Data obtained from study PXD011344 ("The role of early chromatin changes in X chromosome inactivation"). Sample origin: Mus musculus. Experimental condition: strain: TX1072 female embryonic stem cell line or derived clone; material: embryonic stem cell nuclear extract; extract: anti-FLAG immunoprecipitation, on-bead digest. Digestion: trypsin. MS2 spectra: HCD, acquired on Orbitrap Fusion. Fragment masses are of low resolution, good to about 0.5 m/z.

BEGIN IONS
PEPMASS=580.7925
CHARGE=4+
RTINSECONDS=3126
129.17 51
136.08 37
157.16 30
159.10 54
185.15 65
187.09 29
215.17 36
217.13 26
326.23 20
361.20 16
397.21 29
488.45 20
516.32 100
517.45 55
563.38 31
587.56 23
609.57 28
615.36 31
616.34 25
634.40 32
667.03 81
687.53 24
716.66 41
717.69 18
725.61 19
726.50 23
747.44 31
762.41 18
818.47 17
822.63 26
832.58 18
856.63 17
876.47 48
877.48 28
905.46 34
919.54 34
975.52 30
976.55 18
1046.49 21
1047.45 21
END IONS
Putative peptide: QVQSLTCEVDALKGTNESLER (confidence 90%)
Mods: none; Molecular formula: C95H162N28O37S; Monoisotopic mass: 2319.1376 Da; Explained intensity: 20%; Backbone bonds with an ion: 6 of 20; Protein's organism: Mus musculus; Precursor neutral mass: 2319.141 Da; Order not shown by the fragments: Q1-T6, C7-E8, A11-K13, G14-T15, N16-R21
Identified fragments: 157.16 y1-H2O, 609.57 y11(2+), 667.03 y12(2+), 716.66 y13(2+), 747.44 y6, 832.58 y15(2+), 905.46 y8